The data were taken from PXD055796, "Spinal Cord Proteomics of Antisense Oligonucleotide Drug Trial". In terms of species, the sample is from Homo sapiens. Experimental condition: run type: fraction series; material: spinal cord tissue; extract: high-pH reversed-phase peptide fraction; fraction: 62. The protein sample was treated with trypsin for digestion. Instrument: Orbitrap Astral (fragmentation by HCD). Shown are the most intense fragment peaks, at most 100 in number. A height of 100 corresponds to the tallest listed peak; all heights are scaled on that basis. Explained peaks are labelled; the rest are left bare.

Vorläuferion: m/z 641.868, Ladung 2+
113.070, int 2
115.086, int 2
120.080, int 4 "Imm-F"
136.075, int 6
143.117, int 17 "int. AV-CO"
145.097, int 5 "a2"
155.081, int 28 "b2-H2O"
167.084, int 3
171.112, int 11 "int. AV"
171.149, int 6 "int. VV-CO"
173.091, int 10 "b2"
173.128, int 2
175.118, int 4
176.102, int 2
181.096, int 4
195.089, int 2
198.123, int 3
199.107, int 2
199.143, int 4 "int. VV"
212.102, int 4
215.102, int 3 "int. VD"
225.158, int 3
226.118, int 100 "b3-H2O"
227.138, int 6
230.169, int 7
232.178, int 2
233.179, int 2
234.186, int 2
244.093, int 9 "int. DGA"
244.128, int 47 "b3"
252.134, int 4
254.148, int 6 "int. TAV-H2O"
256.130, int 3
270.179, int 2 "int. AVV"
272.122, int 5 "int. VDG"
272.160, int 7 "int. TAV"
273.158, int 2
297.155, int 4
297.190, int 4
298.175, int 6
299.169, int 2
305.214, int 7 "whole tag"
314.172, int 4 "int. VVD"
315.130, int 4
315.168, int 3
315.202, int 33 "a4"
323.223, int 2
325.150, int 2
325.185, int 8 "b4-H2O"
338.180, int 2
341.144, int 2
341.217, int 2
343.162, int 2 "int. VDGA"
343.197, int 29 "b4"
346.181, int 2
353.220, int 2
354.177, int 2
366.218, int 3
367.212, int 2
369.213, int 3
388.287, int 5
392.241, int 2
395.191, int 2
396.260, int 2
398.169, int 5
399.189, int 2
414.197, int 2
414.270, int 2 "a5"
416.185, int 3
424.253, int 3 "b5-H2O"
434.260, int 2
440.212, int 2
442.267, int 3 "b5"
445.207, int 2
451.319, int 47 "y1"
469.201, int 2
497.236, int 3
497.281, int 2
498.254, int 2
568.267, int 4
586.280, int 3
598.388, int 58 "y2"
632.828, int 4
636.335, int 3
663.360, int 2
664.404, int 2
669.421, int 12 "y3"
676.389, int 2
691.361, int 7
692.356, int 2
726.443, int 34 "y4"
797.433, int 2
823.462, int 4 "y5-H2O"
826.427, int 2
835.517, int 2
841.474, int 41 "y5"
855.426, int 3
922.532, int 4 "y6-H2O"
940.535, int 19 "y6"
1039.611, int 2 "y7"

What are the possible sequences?
- ATAVVDGAFK(+304.21), probability 99%

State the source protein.
Peroxiredoxin-2 (PRDX2, P32119), residues 17 to 26.

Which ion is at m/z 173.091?
m/z 173.091 represents b2, namely the first 2 residues (AT), charge 1+.

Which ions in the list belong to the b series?
b2, b3, b4 and b5.

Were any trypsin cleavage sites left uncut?
The peptide contains none.